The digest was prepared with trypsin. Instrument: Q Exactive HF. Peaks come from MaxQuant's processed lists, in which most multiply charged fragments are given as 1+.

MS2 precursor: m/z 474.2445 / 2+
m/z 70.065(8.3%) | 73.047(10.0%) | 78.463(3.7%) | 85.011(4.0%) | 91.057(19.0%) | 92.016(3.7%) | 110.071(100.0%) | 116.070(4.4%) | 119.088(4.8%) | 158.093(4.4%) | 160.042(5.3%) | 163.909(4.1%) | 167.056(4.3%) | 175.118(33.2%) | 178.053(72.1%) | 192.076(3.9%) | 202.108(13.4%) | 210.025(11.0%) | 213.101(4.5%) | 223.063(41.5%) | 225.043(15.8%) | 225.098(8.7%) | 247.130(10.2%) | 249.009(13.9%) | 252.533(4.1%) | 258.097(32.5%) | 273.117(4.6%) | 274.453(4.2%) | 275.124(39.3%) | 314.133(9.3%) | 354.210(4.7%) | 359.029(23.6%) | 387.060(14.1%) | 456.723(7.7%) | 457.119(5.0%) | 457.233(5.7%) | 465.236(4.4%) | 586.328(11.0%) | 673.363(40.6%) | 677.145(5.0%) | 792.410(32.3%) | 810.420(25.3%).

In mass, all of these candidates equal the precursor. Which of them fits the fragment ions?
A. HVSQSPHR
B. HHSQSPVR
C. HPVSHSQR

Candidate B, HHSQSPVR. b and y ions matched in the spectrum: 2 for A, 5 for B and 2 for C.

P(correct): 0.99
Fragment annotation: 70.07 is imm. P; 110.07 is imm. H; 158.09 is y1-17; 175.12 is y1; 225.10 is internal HS; 247.13 is a2; 275.12 is b2; 354.21 is y3-17; 465.24 is parent-18^2; 586.33 is y5; 673.36 is y6; 792.41 is y7-18; 810.42 is y7